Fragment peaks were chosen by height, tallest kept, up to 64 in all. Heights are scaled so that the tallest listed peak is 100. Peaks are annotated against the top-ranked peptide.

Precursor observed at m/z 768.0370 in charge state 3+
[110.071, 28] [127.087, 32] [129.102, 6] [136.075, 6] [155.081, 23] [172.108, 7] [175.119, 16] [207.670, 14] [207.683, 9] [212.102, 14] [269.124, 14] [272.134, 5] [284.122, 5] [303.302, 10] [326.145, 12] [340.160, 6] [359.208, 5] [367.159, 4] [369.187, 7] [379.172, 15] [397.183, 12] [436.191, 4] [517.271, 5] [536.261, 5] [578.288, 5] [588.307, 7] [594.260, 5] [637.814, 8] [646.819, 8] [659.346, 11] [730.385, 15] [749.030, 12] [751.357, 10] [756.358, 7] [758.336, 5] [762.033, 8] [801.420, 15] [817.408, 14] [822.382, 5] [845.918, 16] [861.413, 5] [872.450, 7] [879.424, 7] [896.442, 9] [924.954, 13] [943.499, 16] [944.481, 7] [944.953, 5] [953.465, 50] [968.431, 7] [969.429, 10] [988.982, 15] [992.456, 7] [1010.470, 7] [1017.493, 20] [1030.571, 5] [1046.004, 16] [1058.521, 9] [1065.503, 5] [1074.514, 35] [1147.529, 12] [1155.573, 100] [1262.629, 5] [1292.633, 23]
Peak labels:
175.119,y1 +R
517.271,y5
588.307,y6 +A
659.346,y7 +A
730.385,y8 +A
801.420,y9 +A
872.450,y10 +A
943.499,y11 +A
1058.521,y12 +D
1155.573,y13 +P
578.288,y13(2+)
1292.633,y14 +H
646.819,y14(2+)
817.408,y17(2+) +PLM
845.918,y18(2+) +G
896.442,y19(2+) +T
924.954,y20(2+) +G
953.465,y21(2+) +G
988.982,y22(2+) +A
1017.493,y23(2+) +G
1046.004,y24(2+) +G
1074.514,y25(2+) +G
749.030,y26(3+) +P
155.081,b2 +GP
212.102,b3 +G
269.124,b4 +G
326.145,b5 +G
397.183,b6 +A
879.424,b12
1010.470,b13 +M
1147.529,b14 +H
822.382,b20(2+)
637.814,y14-H2O(2+)
944.953,y21-NH3(2+)
1065.503,y25-H2O(2+)
379.172,b6-H2O
436.191,b7-H2O
594.260,b9-H2O
861.413,b12-H2O
992.456,b13-H2O
127.087,a2
369.187,a6
762.033,prec-H2O(3+)
284.122,PDA internal
340.160,PGGGA internal
110.071,imm(H)
Proposed peptides:
1) GPGGGAGGTGPLMHPDAAAAAAAAAER 0.99
Theoretical neutral mass: 2301.0920 Da; Precursor error: -1.2 ppm; Matched intensity: 84%; Cleavages seen: 22 of 26; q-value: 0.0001; From protein: POU domain, class 3, transcription factor 1 (Pou3f1, P21952); Protein positions: 11-37; Species: Mus musculus; Residues the ladder does not order: P11-L12, A23-E26

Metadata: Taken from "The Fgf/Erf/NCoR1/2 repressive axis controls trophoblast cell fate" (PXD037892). Species of origin: Mus musculus. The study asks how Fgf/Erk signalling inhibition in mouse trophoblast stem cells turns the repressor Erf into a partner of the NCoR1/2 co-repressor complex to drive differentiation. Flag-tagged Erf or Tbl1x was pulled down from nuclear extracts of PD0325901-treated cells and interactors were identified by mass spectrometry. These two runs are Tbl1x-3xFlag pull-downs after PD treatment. The sample: strain: TSGFP trophoblast stem cell line; material: trophoblast stem cells; genotype: Tbl1x-3xFlag overexpression; treatment: PD0325901; dose: 3 µM; extract: anti-FLAG co-immunoprecipitation of nuclear extract, on-bead digest; method: Q Exactive HF. The protease here was trypsin. Fragmentation technique: HCD.